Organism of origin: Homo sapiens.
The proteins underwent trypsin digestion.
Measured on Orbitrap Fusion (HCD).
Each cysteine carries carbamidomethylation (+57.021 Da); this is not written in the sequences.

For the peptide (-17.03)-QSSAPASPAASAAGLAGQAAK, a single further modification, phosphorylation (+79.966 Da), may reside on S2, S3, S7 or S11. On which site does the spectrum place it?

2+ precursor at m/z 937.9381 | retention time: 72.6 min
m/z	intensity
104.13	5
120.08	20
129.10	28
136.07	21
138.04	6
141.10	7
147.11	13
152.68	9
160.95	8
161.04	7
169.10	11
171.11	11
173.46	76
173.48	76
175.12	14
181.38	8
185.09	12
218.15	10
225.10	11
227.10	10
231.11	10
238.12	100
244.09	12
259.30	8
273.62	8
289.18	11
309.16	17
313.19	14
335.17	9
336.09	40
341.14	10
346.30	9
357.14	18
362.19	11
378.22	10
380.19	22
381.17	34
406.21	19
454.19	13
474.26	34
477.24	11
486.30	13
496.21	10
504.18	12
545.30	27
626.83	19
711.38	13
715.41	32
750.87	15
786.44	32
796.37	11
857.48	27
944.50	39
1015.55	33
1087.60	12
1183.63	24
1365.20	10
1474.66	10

It is S7, and not S3, that fits b4 at 357.14 and b5 at 454.19. The observation of y11 at 944.50, y12 at 1015.55 and y14 at 1183.63 is consistent with S7 and inconsistent with S11. It is S7, and not S2, that fits b4 at 357.14 and b5 at 454.19. The modified site is S7, giving (-17.03)-QSSAPAS(+79.97)PAASAAGLAGQAAK.

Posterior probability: 0.99
Labelled peaks: 336.09 -> int(PAS(+79.97)), 944.50 -> y11, 474.26 -> y5, 1015.55 -> y12, 715.41 -> y8, 786.44 -> y9, 129.10 -> y1-18, 545.30 -> y6, 857.48 -> y10, 1183.63 -> y14, 626.83 -> y15-98(2+), 357.14 -> b4, 313.19 -> int(AAGL), 147.11 -> y1, 454.19 -> b5, 504.18 -> int(PAS(+79.97)PA), 289.18 -> y3, 218.15 -> y2